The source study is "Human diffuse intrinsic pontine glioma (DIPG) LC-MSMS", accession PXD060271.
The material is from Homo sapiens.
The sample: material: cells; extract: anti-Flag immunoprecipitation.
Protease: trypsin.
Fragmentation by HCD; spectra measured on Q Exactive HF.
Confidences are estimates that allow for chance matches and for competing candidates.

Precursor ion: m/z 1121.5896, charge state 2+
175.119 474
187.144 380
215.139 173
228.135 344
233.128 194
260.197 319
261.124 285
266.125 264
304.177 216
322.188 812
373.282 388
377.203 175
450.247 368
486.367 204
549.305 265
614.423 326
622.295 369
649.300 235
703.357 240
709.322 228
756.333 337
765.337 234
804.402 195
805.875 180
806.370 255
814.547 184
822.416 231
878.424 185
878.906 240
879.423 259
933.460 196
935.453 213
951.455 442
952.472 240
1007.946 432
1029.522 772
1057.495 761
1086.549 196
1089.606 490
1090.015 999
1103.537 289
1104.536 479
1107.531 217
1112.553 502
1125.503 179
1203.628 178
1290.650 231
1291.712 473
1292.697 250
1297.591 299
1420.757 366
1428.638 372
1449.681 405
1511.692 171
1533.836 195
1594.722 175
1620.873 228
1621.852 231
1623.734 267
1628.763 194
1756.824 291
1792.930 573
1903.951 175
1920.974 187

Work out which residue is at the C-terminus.
K, lysine.

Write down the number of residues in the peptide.
20 residues long.

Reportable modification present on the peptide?
Yes - propionamide on C10.

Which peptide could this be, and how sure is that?
ALHQGDSLEC(+71.04)TAMTVQILLK
Estimated probability: 0.90
Runners-up: none found

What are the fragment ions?
| m/z | ion |
|---|---|
| 260.197 | y2+ |
| 373.282 | y3+ |
| 486.367 | y4+ |
| 614.423 | y5+ |
| 814.547 | y7+ |
| 1291.712 | y11+ |
| 1420.757 | y12+ |
| 1533.836 | y13+ |
| 1620.873 | y14+ |
| 1792.930 | y16+ |
| 1920.974 | y17+ |
| 1029.522 | y18++ |
| 322.188 | b3+ |
| 450.247 | b4+ |
| 622.295 | b6+ |
| 709.322 | b7+ |
| 822.416 | b8+ |
| 951.455 | b9+ |
| 1125.503 | b10+ |
| 1297.591 | b12+ |
| 649.300 | b12++ |
| 1428.638 | b13+ |
| 765.337 | b14++ |
| 1628.763 | b15+ |
| 1756.824 | b16+ |
| 878.906 | b16++ |
| 935.453 | b17++ |
| 1903.951 | y17-NH3+ |
| 952.472 | y17-NH3++ |
| 304.177 | b3-H2O+ |
| 804.402 | b8-H2O+ |
| 933.460 | b9-H2O+ |
| 756.333 | b14-H2O++ |
| 805.875 | b15-H2O++ |
| 806.370 | b15-NH3++ |
| 228.135 | VQ internal |
| 266.125 | HQ internal |